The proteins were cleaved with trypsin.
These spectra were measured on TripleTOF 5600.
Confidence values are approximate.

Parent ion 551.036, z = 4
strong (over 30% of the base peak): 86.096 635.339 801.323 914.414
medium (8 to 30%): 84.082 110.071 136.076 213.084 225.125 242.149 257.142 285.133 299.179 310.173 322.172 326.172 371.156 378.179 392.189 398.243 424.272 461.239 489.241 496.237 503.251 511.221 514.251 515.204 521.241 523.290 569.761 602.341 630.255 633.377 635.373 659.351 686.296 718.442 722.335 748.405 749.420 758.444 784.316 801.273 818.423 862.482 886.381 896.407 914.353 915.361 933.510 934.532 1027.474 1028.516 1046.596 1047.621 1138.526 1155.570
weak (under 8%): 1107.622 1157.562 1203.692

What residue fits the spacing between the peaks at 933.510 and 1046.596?
Observed difference: 113.086. Matching residue: leucine or isoleucine (L/I). Residue mass: 113.084.

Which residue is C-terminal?
It is lysine (K).

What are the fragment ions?
b7 801.32 | y5 635.34 | imm(L/I) 86.10 | b8 914.41 | LPD internal 326.17 | y7 862.48 | b2 285.13 | y2 310.17 | y11-18(2+) 635.37 | b5 630.26 | y8 933.51 | imm(H) 110.07 | imm(Y) 136.08 | y13-17(2+) 749.42 | imm(K-17) 84.08 | a2 257.14 | y9 1046.60 | b10-17 1138.53 | b10 1155.57 | b9(2+) 514.25 | b9 1027.47 | PDLY internal 489.24 | b8-18 896.41 | GNIL internal 398.24 | b10-17(2+) 569.76

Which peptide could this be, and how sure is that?
HFTEDGNILQLANLPDLYK, probability 0.99

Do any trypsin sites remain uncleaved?
No site was missed.